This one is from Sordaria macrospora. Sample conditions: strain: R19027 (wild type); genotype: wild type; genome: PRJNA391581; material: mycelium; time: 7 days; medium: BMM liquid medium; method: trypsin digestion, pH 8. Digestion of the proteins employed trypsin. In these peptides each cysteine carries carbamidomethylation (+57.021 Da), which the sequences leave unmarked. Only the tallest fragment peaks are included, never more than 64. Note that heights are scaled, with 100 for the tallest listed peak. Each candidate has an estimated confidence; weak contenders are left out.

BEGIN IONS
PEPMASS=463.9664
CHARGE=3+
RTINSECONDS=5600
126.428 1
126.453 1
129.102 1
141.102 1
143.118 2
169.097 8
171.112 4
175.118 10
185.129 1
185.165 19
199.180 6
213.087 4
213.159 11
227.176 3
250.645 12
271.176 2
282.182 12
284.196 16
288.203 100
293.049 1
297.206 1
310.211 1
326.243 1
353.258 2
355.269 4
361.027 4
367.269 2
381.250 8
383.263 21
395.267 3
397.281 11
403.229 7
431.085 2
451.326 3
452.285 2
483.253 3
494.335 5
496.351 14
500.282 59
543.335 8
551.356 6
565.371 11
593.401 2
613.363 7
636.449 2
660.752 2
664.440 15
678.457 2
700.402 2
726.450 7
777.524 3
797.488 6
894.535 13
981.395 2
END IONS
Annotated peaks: 141.102 = int(PA-CO); 143.118 = int(AV-CO); 169.097 = int(PA); 171.112 = int(AV); 175.118 = y1; 185.129 = int(IA); 185.165 = a2; 199.180 = int(LI-CO); 213.087 = int(PD); 213.159 = b2; 227.176 = int(LI); 250.645 = y4++; 271.176 = y2-NH3; 282.182 = int(LPA); 284.196 = b3; 288.203 = y2; 310.211 = int(VLP); 355.269 = a4; 381.250 = int(AVLP); 383.263 = b4; 395.267 = int(LPAL); 397.281 = int(IAVL); 403.229 = y3; 483.253 = y4-NH3; 496.351 = b5; 500.282 = y4; 593.401 = b6; 613.363 = y5; 664.440 = b7; 726.450 = y6; 777.524 = b8; 797.488 = y7; 894.535 = y8
Ranked matches:
1. VIAVLPALIPDIR	99%
Modifications: none
Chemical formula: C66H116N16O16
Calculated monoisotopic mass: 1388.8755 Da
Cleavages seen: 11 of 12
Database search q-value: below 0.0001
Precursor neutral mass: 1388.877 Da
Order taken from the database: V1-I2